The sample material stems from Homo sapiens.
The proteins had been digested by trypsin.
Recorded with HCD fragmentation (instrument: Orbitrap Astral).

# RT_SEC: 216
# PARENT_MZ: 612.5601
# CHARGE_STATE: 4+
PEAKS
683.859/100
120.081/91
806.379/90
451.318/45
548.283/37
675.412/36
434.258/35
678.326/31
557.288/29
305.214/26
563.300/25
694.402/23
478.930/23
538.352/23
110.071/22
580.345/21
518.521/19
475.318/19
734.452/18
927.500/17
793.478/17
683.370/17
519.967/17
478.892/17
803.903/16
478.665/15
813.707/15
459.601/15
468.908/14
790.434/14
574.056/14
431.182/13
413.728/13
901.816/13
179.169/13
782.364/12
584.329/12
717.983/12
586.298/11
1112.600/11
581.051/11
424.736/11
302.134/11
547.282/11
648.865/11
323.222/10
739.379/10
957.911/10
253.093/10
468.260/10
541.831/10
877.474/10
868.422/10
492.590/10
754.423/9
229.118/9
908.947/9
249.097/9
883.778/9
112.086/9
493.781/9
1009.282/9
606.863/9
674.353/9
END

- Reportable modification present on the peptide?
  Yes. Present: a TMTpro tag on the N-terminus and a TMTpro tag on K15.

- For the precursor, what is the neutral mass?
  2446.211 Da, calculated as (m/z − 1.00728) × 4.

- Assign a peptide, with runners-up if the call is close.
  * (+304.21)-EEDQFQPGVWHDHSK(+304.21), 99%

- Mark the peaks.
  451.318 [y1], 538.352 [y2], 675.412 [y3], 790.434 [y4], 927.500 [y5], 557.288 [y6(2+)], 683.859 [y9(2+)], 434.258 [b1], 563.300 [b2], 678.326 [b3], 806.379 [b4], 548.283 [y6-H2O(2+)], 739.379 [y10-NH3(2+)], 253.093 [internal-HD], 110.071 [immonium H], 120.081 [immonium F], 305.214 [cleaved tag]

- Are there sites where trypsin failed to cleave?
  No.